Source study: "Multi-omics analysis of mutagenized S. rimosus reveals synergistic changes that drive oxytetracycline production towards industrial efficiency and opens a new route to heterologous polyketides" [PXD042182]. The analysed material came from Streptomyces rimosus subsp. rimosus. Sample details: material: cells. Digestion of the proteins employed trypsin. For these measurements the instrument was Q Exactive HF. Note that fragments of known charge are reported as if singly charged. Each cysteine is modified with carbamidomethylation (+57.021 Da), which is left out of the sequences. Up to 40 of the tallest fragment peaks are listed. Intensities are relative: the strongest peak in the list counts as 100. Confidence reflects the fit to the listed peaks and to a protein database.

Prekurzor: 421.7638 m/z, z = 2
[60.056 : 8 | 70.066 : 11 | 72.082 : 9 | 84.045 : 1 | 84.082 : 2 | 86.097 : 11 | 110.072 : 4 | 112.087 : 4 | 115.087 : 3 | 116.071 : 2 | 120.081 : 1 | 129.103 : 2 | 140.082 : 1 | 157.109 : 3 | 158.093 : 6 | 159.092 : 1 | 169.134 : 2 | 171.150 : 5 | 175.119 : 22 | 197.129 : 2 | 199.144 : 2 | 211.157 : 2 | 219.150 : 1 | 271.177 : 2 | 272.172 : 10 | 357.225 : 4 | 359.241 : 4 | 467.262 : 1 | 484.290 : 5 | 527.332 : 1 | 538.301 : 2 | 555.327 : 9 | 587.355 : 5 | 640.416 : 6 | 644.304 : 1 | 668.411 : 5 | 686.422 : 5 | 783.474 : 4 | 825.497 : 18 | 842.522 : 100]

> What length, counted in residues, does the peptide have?
The peptide has 7 residues.

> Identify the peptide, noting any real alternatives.
RVVEALR
Probability correct: 99%

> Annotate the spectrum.
175.119 y1+ | 359.241 y3+ | 587.355 y5+ | 686.422 y6+ | 484.290 b4+ | 555.327 b5+ | 668.411 b6+ | 157.109 y1-H2O+ | 158.093 y1-NH3+ | 271.177 y2-NH3+ | 467.262 b4-NH3+ | 538.301 b5-NH3+ | 527.332 a5+ | 640.416 a6+ | 842.522 precursor+ | 72.082 immonium V | 84.045 immonium E-H2O | 86.097 immonium L/I | 112.087 immonium R-NH3